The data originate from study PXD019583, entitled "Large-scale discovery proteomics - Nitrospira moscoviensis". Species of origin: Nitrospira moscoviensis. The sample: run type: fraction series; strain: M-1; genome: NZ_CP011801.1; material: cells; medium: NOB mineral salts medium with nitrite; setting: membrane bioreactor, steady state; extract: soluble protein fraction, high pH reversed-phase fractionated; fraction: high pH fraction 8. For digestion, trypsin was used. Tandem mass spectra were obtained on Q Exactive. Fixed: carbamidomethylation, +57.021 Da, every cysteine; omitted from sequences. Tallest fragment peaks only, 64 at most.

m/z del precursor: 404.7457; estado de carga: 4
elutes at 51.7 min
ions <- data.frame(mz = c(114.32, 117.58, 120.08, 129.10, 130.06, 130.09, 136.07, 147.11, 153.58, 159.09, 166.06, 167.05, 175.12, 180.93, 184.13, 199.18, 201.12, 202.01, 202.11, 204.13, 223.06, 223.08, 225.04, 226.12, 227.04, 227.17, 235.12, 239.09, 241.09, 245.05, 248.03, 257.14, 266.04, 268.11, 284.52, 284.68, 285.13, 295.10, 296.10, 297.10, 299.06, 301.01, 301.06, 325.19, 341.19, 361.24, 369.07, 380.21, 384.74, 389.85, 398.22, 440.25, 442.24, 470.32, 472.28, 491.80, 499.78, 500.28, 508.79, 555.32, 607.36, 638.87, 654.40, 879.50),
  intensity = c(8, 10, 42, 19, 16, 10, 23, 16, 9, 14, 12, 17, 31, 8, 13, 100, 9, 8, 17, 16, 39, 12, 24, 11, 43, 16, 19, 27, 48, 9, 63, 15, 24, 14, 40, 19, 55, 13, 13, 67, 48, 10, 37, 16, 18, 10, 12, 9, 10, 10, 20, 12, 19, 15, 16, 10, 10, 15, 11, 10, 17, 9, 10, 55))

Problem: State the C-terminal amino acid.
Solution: Lysine, i.e. K.

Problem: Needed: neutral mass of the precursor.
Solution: Subtract 1.00728 from the m/z and multiply the result by 4: 1614.954 Da.

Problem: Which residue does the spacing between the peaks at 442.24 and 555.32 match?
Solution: Gap 113.08: leucine or isoleucine (L/I), residue mass 113.08.

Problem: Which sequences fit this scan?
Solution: IIIIFHPQVITHGK
Conf.: 99%
Other candidates: none found

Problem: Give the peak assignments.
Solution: 147.11 [y1] | 204.13 [y2] | 341.19 [y3] | 442.24 [y4] | 555.32 [y5] | 654.40 [y6] | 879.50 [y8] | 440.25 [y8^2] | 508.79 [y9^2] | 638.87 [y11^2] | 227.17 [b2] | 129.10 [y1-H2O] | 130.09 [y1-NH3] | 499.78 [y9-H2O^2] | 199.18 [a2] | 325.19 [internal-PQV] | 398.22 [internal-IFH] | 120.08 [Imm-F]